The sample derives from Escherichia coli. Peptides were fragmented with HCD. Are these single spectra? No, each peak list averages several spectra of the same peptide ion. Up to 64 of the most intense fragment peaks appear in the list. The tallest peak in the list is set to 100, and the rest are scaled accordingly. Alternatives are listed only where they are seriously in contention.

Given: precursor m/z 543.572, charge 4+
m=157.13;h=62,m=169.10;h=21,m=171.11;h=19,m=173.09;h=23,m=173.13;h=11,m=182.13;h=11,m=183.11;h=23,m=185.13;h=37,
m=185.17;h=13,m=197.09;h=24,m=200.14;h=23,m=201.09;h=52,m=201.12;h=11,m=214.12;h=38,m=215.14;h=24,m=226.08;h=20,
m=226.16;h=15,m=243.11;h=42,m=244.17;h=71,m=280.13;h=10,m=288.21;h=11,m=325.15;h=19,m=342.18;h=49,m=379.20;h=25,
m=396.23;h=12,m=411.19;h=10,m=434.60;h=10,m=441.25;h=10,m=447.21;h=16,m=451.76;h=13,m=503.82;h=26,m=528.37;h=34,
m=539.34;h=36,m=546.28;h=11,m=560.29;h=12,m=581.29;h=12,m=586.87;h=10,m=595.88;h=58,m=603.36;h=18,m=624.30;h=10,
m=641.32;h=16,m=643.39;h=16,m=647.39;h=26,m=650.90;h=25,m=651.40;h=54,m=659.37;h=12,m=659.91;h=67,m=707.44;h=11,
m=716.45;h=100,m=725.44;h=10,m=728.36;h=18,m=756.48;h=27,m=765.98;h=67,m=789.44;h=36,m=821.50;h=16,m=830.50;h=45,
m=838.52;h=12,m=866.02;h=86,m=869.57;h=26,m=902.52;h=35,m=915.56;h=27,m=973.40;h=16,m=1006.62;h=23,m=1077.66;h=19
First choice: VNQVAEVLQLAHLLDRKPK (99%)
PTMs: none
Monoisotopic mass: 2170.2586 Da
Explained intensity: 72%
Bonds covered: 15 of 18
Protein match: Maltose/maltodextrin import ATP-binding protein MalK (malK, P68187)
Taxon: Escherichia coli
Order taken from the database: V1-N2, R16-K17, P18-K19
Peak assignments: 157.13 -> int(LA-CO) | 171.11 -> int(VA) | 173.09 -> int(AE-CO) | 185.13 -> int(LA) | 197.09 -> b2-NH3 | 201.09 -> int(AE) | 214.12 -> b2 | 226.16 -> y2-H2O | 243.11 -> int(NQ) | 244.17 -> y2 | 325.15 -> b3-NH3 | 342.18 -> b3 | 441.25 -> b4 | 503.82 -> y8 2+ | 528.37 -> y4 | 539.34 -> y9 2+ | 586.87 -> y10-H2O 2+ | 595.88 -> y10 2+ | 624.30 -> b6-NH3 | 641.32 -> b6 | 643.39 -> y5 | 650.90 -> y11-H2O 2+ | 651.40 -> y11-NH3 2+ | 659.91 -> y11 2+ | 707.44 -> y12-H2O 2+ | 716.45 -> y12 2+ | 756.48 -> y6 | 765.98 -> y13 2+ | 821.50 -> y14-H2O 2+ | 830.50 -> y14 2+ | 866.02 -> y15 2+ | 869.57 -> y7 | 915.56 -> y16 2+ | 1006.62 -> y8 | 1077.66 -> y9